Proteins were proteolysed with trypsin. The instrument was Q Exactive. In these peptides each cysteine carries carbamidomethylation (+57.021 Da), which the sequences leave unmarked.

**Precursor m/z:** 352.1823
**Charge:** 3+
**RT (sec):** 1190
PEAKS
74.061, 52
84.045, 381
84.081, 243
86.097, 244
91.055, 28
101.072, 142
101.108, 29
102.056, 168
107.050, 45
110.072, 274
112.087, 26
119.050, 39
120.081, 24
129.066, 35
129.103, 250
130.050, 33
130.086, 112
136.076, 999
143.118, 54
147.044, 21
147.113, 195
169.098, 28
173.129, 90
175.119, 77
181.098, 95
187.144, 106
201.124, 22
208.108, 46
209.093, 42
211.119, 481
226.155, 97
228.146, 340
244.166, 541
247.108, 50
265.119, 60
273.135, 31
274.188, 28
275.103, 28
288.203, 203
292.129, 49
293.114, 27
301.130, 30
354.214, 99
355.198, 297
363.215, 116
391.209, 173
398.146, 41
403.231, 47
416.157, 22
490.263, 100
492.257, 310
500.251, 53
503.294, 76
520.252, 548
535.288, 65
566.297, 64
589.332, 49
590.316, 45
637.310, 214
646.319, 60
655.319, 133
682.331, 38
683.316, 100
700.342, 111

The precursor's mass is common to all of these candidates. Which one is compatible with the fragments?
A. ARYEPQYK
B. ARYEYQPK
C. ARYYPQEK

B, namely ARYEYQPK. Matches among the b and y ions: 7 for A, 9 for B and 5 for C.

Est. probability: 99%
Fragment annotation: 147.11 = y1 | 74.06 = y1^2 | 244.17 = y2 | 535.29 = y4 | 492.26 = y7^2 | 228.15 = b2 | 391.21 = b3 | 520.25 = b4 | 683.32 = b5 | 129.10 = y1-H2O | 130.09 = y1-NH3 | 226.16 = y2-H2O | 354.21 = y3-H2O | 355.20 = y3-NH3 | 646.32 = y5-H2O | 211.12 = b2-NH3 | 363.22 = a3 | 655.32 = a5 | 265.12 = int YE-CO | 275.10 = int YE-H2O | 292.13 = int YQ | 293.11 = int YE | 84.05 = Imm-E-H2O | 84.08 = Imm-K-NH3 | 101.07 = Imm-Q | 101.11 = Imm-K | 102.06 = Imm-E | 112.09 = Imm-R-NH3 | 136.08 = Imm-Y